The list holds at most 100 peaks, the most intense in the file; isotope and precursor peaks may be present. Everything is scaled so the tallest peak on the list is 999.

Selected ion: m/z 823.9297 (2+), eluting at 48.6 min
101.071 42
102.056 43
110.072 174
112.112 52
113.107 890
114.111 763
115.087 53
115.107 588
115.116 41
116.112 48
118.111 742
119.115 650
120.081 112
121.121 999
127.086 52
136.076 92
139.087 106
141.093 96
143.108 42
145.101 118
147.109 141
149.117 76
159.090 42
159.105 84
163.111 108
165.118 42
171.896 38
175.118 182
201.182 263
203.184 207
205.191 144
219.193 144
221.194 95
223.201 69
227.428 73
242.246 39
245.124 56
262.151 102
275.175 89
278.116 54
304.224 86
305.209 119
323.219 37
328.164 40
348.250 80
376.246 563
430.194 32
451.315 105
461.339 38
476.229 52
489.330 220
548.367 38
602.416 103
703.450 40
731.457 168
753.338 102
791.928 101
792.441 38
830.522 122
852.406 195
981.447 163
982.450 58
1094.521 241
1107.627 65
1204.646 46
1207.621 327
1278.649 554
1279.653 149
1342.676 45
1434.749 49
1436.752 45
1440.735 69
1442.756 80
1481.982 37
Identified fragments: y1 +R 175.118; y2 +S 262.151; b1 +[+304.2054]-A 376.246; b2 +L 489.330; b3 +L 602.416; b4 +E 731.457; b5 +V 830.522; b7 +YN 1107.627; y2-NH3 245.124; y4-CH4SO 476.229; y9-CH4SO 1094.521; a1 348.250; a2 461.339; p-CH4SO++ 791.928; imm(E) 102.056; imm(Y) 136.076; cleaved tag 305.209; tag reporter 113.107; tag reporter 114.111; tag reporter 115.107; tag reporter 115.116; tag reporter 116.112; tag reporter 118.111; tag reporter 119.115; tag reporter 121.121
Peptide matches: {"[+304.2054]-ALLEVYNMM[+15.9949]SR": "toss-up", "[+304.2054]-ALLEVYNM[+15.9949]MSR": "toss-up"}

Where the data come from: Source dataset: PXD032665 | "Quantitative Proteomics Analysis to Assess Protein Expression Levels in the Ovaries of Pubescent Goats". Material from Capra hircus was analysed. Conditions of this sample: strain: Anhui white goat; material: ovary; itraq mix: prepubertal and pubertal ovaries. Protease for the digest: trypsin. Mass spectrometer: Q Exactive HF.